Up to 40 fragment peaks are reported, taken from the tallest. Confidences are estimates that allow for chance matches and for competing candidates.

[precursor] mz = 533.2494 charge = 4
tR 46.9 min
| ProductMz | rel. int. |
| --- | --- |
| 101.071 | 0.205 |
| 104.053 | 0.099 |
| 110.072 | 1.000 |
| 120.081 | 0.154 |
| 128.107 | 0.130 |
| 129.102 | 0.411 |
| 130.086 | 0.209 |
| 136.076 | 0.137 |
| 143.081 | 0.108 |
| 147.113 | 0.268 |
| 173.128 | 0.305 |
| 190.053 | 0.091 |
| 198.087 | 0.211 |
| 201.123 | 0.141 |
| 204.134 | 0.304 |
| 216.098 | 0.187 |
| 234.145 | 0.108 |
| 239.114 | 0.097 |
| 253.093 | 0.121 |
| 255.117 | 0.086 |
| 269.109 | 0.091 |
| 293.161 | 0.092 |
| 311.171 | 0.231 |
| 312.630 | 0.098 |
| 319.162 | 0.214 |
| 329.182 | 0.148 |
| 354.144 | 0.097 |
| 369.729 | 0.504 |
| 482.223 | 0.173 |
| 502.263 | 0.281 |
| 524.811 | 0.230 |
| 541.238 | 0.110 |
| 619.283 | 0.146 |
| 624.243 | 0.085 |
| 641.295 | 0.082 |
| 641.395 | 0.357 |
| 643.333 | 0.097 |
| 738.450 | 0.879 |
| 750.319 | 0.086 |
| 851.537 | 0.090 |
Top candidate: VTHDFHSLQTDVMHYN(+0.98)GK [0.90]
Modifications: deamidation on N16; Formula: C93H136N26O30S; Precursor mass error: +2.3 ppm; Explained intensity: 51%; Organism: Drosophila melanogaster; Measured neutral mass: 2128.968 Da
Fragment annotation: 101.071 is imm. Q, 104.053 is imm. M, 110.072 is imm. H, 120.081 is imm. F, 129.102 is y1-18, 130.086 is y1-17, 136.076 is imm. Y, 147.113 is y1, 173.128 is a2, 201.123 is b2, 204.134 is y2, 311.171 is int SLQ-18, 319.162 is y3, 329.182 is int SLQ, 482.223 is y4, 619.283 is y5, 641.295 is b11^2, 750.319 is y6

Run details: Species of origin: Drosophila melanogaster. Digestion of the proteins employed trypsin. Acquisition: HCD on Q Exactive.